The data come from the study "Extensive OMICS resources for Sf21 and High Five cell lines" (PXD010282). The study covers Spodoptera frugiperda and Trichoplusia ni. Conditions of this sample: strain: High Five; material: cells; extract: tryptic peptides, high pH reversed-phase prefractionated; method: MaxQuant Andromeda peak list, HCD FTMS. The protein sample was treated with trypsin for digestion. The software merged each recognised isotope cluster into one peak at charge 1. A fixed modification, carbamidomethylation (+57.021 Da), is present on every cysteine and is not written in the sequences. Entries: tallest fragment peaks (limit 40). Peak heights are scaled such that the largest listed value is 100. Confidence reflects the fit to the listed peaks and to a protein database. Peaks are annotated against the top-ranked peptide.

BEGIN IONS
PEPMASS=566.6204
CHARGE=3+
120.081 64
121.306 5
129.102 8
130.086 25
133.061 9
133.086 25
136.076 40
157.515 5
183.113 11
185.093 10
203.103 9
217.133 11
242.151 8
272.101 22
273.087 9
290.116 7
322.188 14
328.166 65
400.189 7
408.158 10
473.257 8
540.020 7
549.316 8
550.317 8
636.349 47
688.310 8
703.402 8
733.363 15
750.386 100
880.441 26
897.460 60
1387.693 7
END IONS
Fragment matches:
| m/z | ion |
|---|---|
| 322.188 | y2+ |
| 549.316 | y4+ |
| 636.349 | y5+ |
| 750.386 | y6+ |
| 897.460 | y7+ |
| 242.151 | b2+ |
| 688.310 | b6+ |
| 733.363 | y6-NH3+ |
| 880.441 | y7-NH3+ |
| 120.081 | F immonium |
Sequences that fit:
  LQETESLFNSNLFR - confident
Mods: none
Molecular formula: C75H116N20O25
Theoretical neutral mass: 1696.8420 Da
Mass error: -1.6 ppm
Intensity explained: 53%
Bond coverage: 7 of 13
Protein match: Nucleolar protein 6 (LOC113493779, A0A7E5VH03)
Protein positions: 56-69
Species: Trichoplusia ni
Residues whose order the peaks leave open: L1-Q2, E3-S6, N11-L12, F13-R14